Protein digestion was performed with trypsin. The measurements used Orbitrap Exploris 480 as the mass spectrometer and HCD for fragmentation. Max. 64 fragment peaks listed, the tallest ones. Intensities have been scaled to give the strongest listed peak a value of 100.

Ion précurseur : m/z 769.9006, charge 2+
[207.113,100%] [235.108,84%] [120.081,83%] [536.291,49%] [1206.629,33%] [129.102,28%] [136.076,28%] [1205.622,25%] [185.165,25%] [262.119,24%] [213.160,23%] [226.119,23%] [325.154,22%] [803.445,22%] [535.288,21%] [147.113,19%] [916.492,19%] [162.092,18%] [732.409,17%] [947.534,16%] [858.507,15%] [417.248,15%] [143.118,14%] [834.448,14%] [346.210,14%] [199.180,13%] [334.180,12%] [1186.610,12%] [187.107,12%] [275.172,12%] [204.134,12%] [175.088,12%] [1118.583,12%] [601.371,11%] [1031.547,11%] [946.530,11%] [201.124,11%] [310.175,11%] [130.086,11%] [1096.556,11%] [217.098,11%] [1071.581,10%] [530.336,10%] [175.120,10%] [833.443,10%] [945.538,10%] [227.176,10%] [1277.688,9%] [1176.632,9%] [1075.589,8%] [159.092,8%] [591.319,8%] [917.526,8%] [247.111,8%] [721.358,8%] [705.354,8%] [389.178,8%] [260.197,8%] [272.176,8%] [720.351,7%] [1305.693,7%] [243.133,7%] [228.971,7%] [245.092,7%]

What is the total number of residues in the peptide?
Length: 16 residues.

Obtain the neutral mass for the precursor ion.
Mass (neutral) 1537.787 Da, computed as (m/z − 1.00728) × 2.

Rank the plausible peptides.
{"SFVSSN[+0.9840]LAMALAAAGK": "90%"}

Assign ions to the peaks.
* 207.11 = a2
* 235.11 = b2
* 120.08 = imm F
* 1206.63 = y13 isotope
* 129.10 = y1-H2O
* 1205.62 = y13
* 803.45 = y9
* 147.11 = y1
* 732.41 = y8
* 417.25 = y5
* 346.21 = y4
* 334.18 = b3
* 187.11 = y2-NH3
* 275.17 = y3
* 204.13 = y2
* 1118.58 = y12
* 601.37 = y7
* 1031.55 = y11
* 130.09 = y1-NH3
* 217.10 = b2-H2O
* 530.34 = y6

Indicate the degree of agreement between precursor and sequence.
Calculated m/z: 769.8978; error: +3.6 ppm.